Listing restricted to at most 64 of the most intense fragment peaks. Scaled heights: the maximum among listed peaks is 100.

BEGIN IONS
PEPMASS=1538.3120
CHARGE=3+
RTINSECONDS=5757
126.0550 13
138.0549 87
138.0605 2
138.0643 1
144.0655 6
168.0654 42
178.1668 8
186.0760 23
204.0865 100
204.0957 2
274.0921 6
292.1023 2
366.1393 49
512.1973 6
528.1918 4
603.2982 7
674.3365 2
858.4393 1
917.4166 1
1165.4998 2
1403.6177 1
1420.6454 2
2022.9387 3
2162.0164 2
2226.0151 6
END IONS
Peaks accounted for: 603.2982 is y5, 674.3365 is y6, 917.4166 is y8, 1165.4998 is y10, 858.4393 is b8, 1420.6454 is b13, 1403.6177 is b13-NH3, 138.0549 is oxonium HexNAc fragment, 144.0655 is oxonium HexNAc fragment, 168.0654 is oxonium HexNAc-2H2O, 186.0760 is oxonium HexNAc-H2O, 204.0865 is oxonium HexNAc, 366.1393 is oxonium HexHexNAc, 512.1973 is oxonium HexHexNAcFuc, 528.1918 is oxonium Hex2HexNAc, 2022.9387 is Y0, 2226.0151 is Y1
Rank 1: AVISMLNETM(+15.99)NEAPEETK with an N-glycan of about 2588 Da, composition not settled, taking the precursor as the M+2 isotope peak (prob. 90%)
Observed mass: 4611.914 Da

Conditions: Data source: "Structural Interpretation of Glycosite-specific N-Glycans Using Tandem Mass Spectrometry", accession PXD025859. Experimental condition: organism: Mus musculus; material: brain; treatment: untreated; extract: C18 desalting, MAX then HILIC glycopeptide enrichment. Protein cleavage by trypsin. Data were collected with HCD fragmentation on Orbitrap Fusion Lumos.